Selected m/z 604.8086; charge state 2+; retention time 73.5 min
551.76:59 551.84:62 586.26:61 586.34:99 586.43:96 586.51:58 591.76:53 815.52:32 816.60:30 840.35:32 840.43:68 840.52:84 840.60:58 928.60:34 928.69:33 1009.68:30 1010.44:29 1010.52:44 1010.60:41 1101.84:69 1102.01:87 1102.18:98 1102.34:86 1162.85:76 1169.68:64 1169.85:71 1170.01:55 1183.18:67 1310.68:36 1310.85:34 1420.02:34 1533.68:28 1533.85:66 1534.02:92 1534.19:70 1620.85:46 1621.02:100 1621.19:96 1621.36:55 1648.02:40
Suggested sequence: VVGIGMFTDNR (about even)
Peaks accounted for: 840.52: y7 | 1010.52: y9

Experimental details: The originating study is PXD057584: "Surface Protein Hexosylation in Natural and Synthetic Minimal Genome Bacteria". Organisms in this study: Mycoplasmoides genitalium G37 and Mycoplasma mycoides subsp. capri str. GM12. The sample: strain: JCVI-Syn3A; material: membrane-enriched cell fraction; genotype: synthetic minimal genome; medium: SP4 medium with 3 mg/mL maltose; time: stationary phase; extract: trypsin/Lys-C digest, C18 cleanup. enzyme=trypsin. Instrument of acquisition: LTQ Orbitrap Velos Pro. Fragment masses are of low resolution, good to about 0.5 m/z.